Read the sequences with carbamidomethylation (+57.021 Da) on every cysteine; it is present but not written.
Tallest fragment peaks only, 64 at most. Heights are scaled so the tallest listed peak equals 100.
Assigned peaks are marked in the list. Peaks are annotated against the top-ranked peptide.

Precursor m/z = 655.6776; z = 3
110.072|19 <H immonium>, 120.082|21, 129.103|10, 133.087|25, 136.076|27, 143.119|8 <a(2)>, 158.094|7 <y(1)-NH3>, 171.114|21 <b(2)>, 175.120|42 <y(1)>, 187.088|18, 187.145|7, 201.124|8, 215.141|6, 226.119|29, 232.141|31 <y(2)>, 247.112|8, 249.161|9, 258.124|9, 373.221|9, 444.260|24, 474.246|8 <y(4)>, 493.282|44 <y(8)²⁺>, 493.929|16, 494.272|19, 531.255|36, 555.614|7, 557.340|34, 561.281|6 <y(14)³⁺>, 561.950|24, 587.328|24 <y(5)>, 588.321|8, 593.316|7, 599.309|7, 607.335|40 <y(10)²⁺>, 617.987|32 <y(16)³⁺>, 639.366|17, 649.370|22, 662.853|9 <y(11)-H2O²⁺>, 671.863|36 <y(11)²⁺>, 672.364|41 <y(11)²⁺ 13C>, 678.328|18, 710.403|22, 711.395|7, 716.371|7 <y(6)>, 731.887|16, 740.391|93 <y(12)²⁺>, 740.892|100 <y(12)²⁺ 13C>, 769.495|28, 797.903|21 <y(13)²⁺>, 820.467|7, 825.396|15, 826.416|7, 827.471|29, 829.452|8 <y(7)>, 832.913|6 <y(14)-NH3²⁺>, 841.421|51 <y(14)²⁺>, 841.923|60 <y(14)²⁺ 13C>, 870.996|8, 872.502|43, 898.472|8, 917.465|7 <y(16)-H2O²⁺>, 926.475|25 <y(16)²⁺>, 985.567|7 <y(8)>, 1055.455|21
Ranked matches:
1. LGLSDHEIDRLELQNGR	99%
Elemental formula: C82H137N27O29 | Error: +1.7 ppm | Share of listed intensity explained: 54% | Protein's organism: Homo sapiens | Order not fixed by the main ion series: I8-D9, Q14-N15

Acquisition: The sample was taken from Homo sapiens. The digesting enzyme was trypsin. The experiment used HCD for fragmentation.